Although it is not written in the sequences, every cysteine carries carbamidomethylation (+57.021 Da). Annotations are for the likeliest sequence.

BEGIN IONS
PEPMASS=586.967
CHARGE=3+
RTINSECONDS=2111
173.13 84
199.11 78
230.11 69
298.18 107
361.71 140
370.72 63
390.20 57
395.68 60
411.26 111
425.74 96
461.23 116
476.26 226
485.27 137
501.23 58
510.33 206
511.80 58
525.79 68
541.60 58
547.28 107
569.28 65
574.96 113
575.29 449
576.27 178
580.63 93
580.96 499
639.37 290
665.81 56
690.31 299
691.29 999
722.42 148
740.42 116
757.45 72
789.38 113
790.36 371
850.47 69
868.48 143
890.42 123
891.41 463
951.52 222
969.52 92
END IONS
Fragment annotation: 691.29 y6, 580.96 precursor-H2O^3, 891.41 y8, 790.36 y7, 639.37 b6, 951.52 b9-H2O, 510.33 b5, 576.27 y5, 868.48 b8, 461.23 y4, 740.42 b7, 411.26 b4, 298.18 b3, 969.52 b9, 199.11 b2, 850.47 b8-H2O, 230.11 int TQ, 395.68 y7^2, 501.23 y9-H2O^2, 390.20 y3, 665.81 y12-H2O^2
Call: TPVLVETQTVDN[Deamidated]ANEK
Conf.: 98%
Mods: deamidation on N12
Bond coverage: 12 of 15
Protein's organism: Homo sapiens
Order not shown by the fragments: T1-P2, N14-K16

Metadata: Sampled organism(s): Homo sapiens. Enzyme used for proteolysis: trypsin. Fragmentation used: HCD.